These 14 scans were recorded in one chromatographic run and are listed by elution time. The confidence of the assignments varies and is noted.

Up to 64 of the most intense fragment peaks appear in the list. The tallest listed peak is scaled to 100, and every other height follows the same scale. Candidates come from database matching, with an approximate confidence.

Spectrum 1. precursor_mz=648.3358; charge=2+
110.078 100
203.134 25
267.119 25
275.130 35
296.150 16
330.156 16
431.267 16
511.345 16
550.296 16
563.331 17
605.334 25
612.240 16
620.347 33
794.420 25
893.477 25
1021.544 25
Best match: HHQVSIAFSGGR [90%]
Monoisotopic mass: 1294.6531 Da
Bond coverage: 3 of 11
Assigned peaks: y8 794.420; y9 893.477; y10 1021.544; b2 275.130

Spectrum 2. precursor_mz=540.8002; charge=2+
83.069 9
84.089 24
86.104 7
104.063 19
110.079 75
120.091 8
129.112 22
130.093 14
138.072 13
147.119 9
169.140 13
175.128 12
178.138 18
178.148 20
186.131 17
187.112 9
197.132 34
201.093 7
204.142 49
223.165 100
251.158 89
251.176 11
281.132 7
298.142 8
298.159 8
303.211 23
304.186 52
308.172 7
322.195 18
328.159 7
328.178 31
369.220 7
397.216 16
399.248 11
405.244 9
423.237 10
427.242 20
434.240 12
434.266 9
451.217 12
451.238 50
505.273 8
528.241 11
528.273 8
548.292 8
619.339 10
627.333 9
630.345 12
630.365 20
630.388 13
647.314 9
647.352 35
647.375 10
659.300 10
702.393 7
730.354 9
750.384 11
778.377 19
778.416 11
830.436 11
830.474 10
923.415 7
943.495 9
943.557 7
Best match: HLAEPVMVGK [90%]
Monoisotopic mass: 1079.5798 Da
Bond coverage: 5 of 9
Assigned peaks: y4 434.240; y6 630.365; y8 830.436; b4 451.238; b5 548.292; b6 647.352; b7 778.377; a4 423.237

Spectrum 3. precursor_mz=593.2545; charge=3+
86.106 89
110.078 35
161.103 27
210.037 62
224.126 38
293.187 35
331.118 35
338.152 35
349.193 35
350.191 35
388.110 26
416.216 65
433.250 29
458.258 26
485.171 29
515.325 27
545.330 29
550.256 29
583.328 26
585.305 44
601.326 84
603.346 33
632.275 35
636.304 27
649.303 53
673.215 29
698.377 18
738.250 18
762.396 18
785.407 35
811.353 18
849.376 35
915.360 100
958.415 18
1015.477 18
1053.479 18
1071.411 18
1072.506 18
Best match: no confident match

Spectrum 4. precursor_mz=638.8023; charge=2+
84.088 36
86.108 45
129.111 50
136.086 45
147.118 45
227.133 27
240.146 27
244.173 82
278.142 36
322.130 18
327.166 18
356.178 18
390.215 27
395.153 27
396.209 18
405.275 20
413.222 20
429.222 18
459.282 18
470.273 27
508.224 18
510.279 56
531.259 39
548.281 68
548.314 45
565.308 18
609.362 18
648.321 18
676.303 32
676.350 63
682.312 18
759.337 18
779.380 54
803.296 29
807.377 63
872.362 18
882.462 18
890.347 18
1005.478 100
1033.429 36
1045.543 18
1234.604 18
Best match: C(+57.02)AYC(+57.02)IVPHTR [90%]
Monoisotopic mass: 1275.5852 Da
Bond coverage: 4 of 9
Assigned peaks: y3 413.222; y4 510.279; y7 882.462; y8 1045.543

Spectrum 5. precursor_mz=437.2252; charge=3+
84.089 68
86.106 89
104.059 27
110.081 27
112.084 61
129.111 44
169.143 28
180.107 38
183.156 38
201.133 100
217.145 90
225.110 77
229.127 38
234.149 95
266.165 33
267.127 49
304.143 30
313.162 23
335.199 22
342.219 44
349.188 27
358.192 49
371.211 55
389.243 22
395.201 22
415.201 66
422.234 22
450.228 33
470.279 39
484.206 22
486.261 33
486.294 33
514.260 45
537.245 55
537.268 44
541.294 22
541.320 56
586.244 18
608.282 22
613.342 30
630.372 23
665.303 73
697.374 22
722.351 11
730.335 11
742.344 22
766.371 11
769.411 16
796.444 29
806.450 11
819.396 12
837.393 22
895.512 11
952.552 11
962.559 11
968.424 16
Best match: DIIMATGASTDSK [90%]
Monoisotopic mass: 1308.6231 Da
Bond coverage: 5 of 12
Assigned peaks: y5 537.245; y6 608.282; y7 665.303; y9 837.393; y10 968.424

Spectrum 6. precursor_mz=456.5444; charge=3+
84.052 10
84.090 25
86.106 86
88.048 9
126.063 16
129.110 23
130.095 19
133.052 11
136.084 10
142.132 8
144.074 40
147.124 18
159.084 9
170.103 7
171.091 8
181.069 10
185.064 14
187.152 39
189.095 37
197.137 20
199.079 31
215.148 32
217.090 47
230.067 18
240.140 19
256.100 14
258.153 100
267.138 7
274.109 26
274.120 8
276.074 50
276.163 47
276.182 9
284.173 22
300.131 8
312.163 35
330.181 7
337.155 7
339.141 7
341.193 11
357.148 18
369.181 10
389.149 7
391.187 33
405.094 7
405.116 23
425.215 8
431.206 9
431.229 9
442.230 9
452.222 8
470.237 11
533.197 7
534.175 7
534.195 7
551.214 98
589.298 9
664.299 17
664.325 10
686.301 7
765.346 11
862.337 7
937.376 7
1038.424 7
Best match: DTLTGDTLC(+57.02)DEK [99%]
Monoisotopic mass: 1366.5922 Da
Bond coverage: 6 of 11
Assigned peaks: y3 391.187; y4 551.214; y5 664.299; y6 765.346; y8 937.376; y9 1038.424; b4 431.206; y4-H2O 533.197; y4-NH3 534.195; b7-H2O 686.301

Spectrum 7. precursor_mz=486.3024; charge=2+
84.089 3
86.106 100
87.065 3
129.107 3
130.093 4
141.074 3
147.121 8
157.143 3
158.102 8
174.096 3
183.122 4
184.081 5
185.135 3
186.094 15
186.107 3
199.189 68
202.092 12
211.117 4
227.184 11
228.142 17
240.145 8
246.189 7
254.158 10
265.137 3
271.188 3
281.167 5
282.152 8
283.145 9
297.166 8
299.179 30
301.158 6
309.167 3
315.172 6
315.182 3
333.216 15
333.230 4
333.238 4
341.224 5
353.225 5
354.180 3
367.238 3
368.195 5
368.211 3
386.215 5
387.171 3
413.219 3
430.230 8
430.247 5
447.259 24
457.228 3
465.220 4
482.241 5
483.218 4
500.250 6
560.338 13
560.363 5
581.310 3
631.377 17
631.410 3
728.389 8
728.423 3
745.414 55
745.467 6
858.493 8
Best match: LINAINSVK [99%]
Monoisotopic mass: 970.5811 Da
Bond coverage: 6 of 8
Assigned peaks: y3 333.216; y4 447.259; y5 560.338; y6 631.377; y7 745.414; y8 858.493; b3 341.224; y4-NH3 430.230; y7-NH3 728.389

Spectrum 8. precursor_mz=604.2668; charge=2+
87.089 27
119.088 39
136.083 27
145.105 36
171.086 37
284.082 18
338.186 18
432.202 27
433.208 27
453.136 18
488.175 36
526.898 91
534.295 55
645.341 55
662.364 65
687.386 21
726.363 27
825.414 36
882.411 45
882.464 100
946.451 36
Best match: TC(+57.02)GYQM(+15.99)LYR [90%]
Monoisotopic mass: 1206.5162 Da
Bond coverage: 3 of 8
Assigned peaks: y2 338.186; y5 726.363; y7 946.451; y5-CH4SO 662.364

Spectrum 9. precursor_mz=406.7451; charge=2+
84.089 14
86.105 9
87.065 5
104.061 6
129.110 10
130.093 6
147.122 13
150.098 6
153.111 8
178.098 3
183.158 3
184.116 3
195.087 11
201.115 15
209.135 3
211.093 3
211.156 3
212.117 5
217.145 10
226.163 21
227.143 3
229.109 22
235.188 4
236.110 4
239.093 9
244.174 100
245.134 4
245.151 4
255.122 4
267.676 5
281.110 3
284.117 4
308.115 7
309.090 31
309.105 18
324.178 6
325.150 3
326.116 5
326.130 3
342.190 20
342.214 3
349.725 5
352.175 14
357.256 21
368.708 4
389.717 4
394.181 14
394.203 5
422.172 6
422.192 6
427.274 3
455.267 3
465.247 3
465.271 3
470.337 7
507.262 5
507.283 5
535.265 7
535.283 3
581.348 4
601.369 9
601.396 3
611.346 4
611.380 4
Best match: NPMLLPK [90%]
Monoisotopic mass: 811.4626 Da
Bond coverage: 3 of 6
Assigned peaks: y3 357.256; y4 470.337; y5 601.369; y2-NH3 227.143; b3-NH3 326.116

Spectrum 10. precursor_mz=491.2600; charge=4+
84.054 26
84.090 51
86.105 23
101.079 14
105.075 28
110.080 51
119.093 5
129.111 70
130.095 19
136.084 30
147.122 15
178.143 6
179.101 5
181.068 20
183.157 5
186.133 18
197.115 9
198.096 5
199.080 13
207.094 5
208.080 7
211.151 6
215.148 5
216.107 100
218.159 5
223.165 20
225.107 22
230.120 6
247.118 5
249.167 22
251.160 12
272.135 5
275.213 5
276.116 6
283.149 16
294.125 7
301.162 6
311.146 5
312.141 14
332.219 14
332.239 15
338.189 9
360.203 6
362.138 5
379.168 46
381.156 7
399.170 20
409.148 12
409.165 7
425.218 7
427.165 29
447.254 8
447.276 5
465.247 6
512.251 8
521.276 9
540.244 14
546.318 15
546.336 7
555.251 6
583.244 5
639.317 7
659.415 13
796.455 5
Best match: SQYLTQGVDSSHIVDGKK [90%]
Monoisotopic mass: 1960.9854 Da
Bond coverage: 6 of 17
Assigned peaks: y2 275.213; y4 447.254; y5 546.318; y6 659.415; y7 796.455; b3 379.168; b3-NH3 362.138

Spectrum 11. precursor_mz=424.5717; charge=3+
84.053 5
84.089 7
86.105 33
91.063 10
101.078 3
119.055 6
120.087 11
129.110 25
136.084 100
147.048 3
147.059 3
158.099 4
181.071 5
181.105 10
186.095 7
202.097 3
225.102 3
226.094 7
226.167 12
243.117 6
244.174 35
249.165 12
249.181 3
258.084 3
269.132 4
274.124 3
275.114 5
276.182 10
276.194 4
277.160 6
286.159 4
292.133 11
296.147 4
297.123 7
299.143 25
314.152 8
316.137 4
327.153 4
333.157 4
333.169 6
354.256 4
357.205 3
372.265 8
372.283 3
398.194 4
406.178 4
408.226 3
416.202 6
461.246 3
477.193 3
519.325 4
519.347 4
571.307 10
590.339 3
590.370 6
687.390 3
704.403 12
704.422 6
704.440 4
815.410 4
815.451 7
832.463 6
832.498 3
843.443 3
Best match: IYYQNAFKPK [90%]
Monoisotopic mass: 1270.6710 Da
Bond coverage: 6 of 9
Assigned peaks: y3 372.265; y4 519.325; y5 590.370; y6 704.403; y7 832.463; b2 277.160; y6-NH3 687.390; y7-NH3 815.451; y7-NH3++ 408.226; a2 249.165

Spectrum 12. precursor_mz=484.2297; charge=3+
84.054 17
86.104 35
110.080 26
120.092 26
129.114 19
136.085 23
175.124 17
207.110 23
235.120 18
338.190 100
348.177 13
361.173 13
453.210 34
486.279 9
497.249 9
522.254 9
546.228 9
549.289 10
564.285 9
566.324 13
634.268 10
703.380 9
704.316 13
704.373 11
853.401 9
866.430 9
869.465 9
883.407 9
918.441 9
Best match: unidentified

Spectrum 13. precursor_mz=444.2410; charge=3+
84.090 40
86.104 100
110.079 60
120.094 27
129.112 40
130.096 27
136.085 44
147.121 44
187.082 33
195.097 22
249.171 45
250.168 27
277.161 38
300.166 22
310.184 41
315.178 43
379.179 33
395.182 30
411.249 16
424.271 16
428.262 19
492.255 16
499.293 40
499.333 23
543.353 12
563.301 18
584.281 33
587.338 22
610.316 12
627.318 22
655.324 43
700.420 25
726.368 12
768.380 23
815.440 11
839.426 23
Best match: FLHGEAIAIGM(+15.99)R [90%]
Monoisotopic mass: 1329.6863 Da
Bond coverage: 5 of 11
Assigned peaks: y3 379.179; y4 492.255; y5 563.301; b5 584.281; b6 655.324; b8 839.426; y3-CH4SO 315.178; y4-CH4SO 428.262; imm R 129.112

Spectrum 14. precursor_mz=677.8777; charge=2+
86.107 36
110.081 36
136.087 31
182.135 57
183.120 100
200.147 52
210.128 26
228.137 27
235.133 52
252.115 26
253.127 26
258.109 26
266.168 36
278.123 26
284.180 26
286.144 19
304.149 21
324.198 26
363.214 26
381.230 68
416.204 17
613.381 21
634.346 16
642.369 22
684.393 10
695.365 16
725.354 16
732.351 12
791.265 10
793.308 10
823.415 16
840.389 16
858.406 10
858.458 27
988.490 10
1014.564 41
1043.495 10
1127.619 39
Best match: QVLGVYNISPHK [90%]
Monoisotopic mass: 1353.7405 Da
Bond coverage: 3 of 11
Assigned peaks: y3 381.230; y7 858.458; y10 1127.619; b2 228.137; y3-H2O 363.214; b3-NH3 324.198; b6-H2O 642.369

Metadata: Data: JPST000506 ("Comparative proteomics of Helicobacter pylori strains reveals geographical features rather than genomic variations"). The sample: organism: Helicobacter pylori. Proteins were digested with trypsin.